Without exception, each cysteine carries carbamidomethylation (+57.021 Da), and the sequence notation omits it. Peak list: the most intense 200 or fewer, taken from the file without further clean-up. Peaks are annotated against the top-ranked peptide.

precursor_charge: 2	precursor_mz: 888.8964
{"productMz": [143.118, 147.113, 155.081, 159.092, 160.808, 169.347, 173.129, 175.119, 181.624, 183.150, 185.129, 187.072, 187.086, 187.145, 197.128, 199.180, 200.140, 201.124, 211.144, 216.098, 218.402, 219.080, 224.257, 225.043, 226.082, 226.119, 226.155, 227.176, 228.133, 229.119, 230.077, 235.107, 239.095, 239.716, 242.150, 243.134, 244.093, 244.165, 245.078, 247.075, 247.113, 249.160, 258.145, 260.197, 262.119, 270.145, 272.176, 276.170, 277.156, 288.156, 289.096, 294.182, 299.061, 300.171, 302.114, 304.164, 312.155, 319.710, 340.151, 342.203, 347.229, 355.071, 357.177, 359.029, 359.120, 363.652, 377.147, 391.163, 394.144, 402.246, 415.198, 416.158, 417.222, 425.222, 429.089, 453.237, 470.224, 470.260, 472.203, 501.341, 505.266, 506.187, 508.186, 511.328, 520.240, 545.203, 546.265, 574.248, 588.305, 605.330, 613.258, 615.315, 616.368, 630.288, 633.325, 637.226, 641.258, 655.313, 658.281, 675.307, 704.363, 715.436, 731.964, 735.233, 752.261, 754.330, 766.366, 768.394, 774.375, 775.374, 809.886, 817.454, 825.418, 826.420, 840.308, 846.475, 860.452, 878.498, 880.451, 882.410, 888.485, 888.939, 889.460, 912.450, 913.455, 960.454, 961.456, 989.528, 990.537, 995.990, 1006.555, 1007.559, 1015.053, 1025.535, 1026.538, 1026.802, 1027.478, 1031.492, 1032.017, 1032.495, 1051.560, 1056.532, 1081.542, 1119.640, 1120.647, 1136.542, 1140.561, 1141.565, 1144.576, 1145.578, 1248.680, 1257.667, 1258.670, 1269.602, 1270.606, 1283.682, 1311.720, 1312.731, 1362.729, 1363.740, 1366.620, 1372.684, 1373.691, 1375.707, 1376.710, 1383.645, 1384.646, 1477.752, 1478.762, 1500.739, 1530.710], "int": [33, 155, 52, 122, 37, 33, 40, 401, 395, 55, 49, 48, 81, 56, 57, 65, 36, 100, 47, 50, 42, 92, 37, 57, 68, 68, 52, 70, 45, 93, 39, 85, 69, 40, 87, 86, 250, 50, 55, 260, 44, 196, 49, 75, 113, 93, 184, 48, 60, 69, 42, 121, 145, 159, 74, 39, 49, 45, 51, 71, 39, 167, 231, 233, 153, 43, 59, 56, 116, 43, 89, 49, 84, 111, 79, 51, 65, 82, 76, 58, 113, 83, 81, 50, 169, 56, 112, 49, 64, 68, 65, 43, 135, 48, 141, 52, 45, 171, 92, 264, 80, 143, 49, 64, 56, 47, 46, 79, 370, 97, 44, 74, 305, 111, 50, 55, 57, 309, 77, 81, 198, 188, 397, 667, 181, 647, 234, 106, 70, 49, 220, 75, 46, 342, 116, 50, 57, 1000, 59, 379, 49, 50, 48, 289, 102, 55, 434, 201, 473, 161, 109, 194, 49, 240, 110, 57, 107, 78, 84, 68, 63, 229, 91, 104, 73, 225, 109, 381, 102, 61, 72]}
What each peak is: 147.113 y1+, 294.182 y2+, 425.222 y3+, 655.313 y5+, 768.394 y6+, 825.418 y7+, 912.450 y8+, 1025.535 y9+, 1140.561 y10+, 1269.602 y11+, 1383.645 y12+, 1530.710 y13+, 247.075 b2+, 394.144 b3+, 508.186 b4+, 637.226 b5+, 752.261 b6+, 276.170 y2-H2O+, 277.156 y2-NH3+, 1366.620 y12-NH3+, 735.233 b6-NH3+, 219.080 a2+, 258.145 internal-LSG, 359.120 internal-NED, 377.147 internal-DFN, 391.163 internal-FNE, 472.203 internal-NEDL, 506.187 internal-DFNE, 826.420 y7+ iso1, 913.455 y8+ iso1, 1026.538 y9+ iso1, 1141.565 y10+ iso1, 1270.606 y11+ iso1, 1384.646 y12+ iso1
Suggested sequence: MDFNEDLSGLTEMFK - 0.99
Monoisotopic mass: 1775.7746 Da; Explained intensity: 25%; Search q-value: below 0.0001; Residues the ladder does not order: M1-D2, T11-E12
Looks chimeric with: YLQDLLAWVEENQR/2 at m/z 888.95, with 175.119 y1+, 417.222 y3+, 520.240 b4+, 546.265 y4+, 633.325 b5+, 675.307 y5+, 774.375 y6+, 960.454 y7+, 1031.492 y8+, 1144.576 y9+, 1257.667 y10+, 1372.684 y11+, 1500.739 y12+

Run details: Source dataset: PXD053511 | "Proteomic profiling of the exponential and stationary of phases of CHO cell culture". organism=Cricetulus griseus. Experimental condition: strain: CHO-K1GS (non-antibody producing); material: cell pellet; medium: CD FortiCHO with 4 mM L-glutamine; treatment: cycloheximide before harvest; dose: 100 µg/ml for 5 min; time: 96 h (exponential phase). Proteolysis: trypsin. Tandem mass spectra were obtained on Orbitrap Eclipse by means of HCD fragmentation.